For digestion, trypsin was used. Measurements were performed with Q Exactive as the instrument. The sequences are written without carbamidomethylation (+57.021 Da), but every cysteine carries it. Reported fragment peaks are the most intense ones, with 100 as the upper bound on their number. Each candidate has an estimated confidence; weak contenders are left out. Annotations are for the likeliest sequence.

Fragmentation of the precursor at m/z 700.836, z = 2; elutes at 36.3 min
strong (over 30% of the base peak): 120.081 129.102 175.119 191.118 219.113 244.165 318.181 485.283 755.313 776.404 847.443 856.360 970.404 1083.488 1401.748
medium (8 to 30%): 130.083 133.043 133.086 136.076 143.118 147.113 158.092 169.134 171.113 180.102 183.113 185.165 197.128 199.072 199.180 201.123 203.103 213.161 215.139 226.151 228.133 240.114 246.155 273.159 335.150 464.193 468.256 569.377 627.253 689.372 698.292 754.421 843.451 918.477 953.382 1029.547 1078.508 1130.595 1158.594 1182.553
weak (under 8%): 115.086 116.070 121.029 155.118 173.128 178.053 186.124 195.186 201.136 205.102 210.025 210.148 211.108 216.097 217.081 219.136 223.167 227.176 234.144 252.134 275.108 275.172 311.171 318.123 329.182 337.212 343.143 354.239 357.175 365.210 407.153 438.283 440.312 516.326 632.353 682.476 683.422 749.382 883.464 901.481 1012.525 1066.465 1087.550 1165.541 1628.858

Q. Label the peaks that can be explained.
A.
| m/z | ion |
|---|---|
| 120.08 | immonium F |
| 133.04 | immonium C(cam) |
| 136.08 | immonium Y |
| 143.12 | int. AV-CO |
| 158.09 | y1-NH3+ |
| 171.11 | int. AV |
| 175.12 | y1+ |
| 185.17 | int. VL-CO |
| 191.12 | a2+ |
| 213.16 | int. VL |
| 216.10 | int. NT |
| 219.11 | b2+ |
| 228.13 | int. LN |
| 311.17 | int. LNT-H2O |
| 318.12 | y2-NH3+ |
| 318.18 | b3+ |
| 329.18 | int. LNT |
| 335.15 | y2+ |
| 464.19 | y3+ |
| 627.25 | y4+ |
| 698.29 | y5+ |
| 755.31 | y6+ |
| 856.36 | y7+ |
| 953.38 | y8-NH3+ |
| 970.40 | y8+ |
| 1066.47 | y9-NH3+ |
| 1083.49 | y9+ |
| 1182.55 | y10+ |

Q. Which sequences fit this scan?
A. FAVLNTGAYECR
P(correct): 99%

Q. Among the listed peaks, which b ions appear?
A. b2 and b3.

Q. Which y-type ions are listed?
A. y1, y2, y3, y4, y5, y6, y7, y8, y9 and y10.

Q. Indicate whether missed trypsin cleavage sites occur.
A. No.